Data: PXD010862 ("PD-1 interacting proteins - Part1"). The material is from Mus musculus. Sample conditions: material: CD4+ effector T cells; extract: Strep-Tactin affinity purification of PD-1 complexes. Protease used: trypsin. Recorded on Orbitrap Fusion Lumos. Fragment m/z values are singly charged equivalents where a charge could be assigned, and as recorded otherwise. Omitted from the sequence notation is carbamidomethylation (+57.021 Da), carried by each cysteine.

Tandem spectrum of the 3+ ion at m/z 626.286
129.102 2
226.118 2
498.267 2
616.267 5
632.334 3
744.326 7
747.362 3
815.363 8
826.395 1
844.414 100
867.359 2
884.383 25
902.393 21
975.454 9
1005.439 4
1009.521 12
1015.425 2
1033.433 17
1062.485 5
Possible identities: {"ERNTDQASMPDNTAAQK": "good"}
Elemental formula: C73H121N25O31S
Share of listed intensity explained: 93%
Cleavages seen: 7 of 16
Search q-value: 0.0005
Peak annotations: y1-H2O (129.10); b5 (616.27); y6 (632.33); b6 (744.33); y7 (747.36); b7 (815.36); y8-H2O (826.40); y8 (844.41); b8-H2O (884.38); b8 (902.39); y9 (975.45); a9 (1005.44); b9-H2O (1015.43); b9 (1033.43); y10 (1062.49)